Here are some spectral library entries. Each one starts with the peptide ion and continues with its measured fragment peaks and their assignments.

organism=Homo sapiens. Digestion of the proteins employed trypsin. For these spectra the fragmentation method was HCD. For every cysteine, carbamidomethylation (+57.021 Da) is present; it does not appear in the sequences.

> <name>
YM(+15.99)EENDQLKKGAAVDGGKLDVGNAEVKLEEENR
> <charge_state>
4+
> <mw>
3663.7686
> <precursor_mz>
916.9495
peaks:
* 129.102 <74>
* 136.076 <48> "immonium Y"
* 175.119 <11> "y1"
* 219.113 <22>
* 230.081 <100>
* 247.107 <31> "b2-64"
* 289.162 <27> "y2"
* 311.106 <38> "b2"
* 358.137 <11> "NDQ internal"
* 376.150 <18> "b3-64"
* 418.204 <20> "y3"
* 440.148 <30> "b3"
* 459.239 <24> "y7^2+"
* 471.257 <12>
* 508.773 <16> "y8^2+"
* 547.247 <22> "y4"
* 569.191 <14> "b4"
* 608.814 <12> "y10^2+"
* 635.200 <11>
* 648.319 <13>
* 676.290 <50> "y5"
* 680.329 <12>
* 694.346 <16> "y12^2+"
* 743.882 <19> "y13^2+"
* 789.374 <88> "y6"
* 801.392 <21> "y14^2+"
* 820.918 <15>
* 833.437 <13> "y24^3+"
* 857.940 <16> "y15^2+"
* 876.689 <15>
* 900.950 <18> "parent-64^4+"
* 901.200 <37> "parent-64^4+ M+1"
* 901.453 <48> "parent-64^4+ M+2"
* 912.948 <14>
* 926.501 <12>
* 957.183 <13>
* 979.000 <37> "y18^2+"
* 985.508 <13>
* 995.523 <14>
* 1012.539 <12>
* 1016.535 <38> "y8"
* 1033.529 <30>
* 1036.514 <38> "y19^2+"
* 1058.026 <12>
* 1070.226 <11>
* 1075.886 <19> "y30^3+"
* 1090.028 <13> "b20^2+"
* 1112.904 <11>
* 1113.569 <12>
* 1118.895 <25> "y31^3+"
* 1121.571 <14> "y21^2+"
* 1145.589 <21> "y9"
* 1146.584 <24> "y9 M+1"
* 1157.090 <13> "y22^2+"
* 1177.096 <16> "y23-17^2+"
* 1185.607 <29> "y23^2+"
* 1216.618 <15> "y10"
* 1249.653 <17> "y24^2+"
* 1331.671 <13>
* 1387.676 <25> "y12"
* 1388.696 <22>
* 1486.764 <20> "y13"
* 1601.789 <21> "y14"
* 1636.461 <12>
How sure: 99%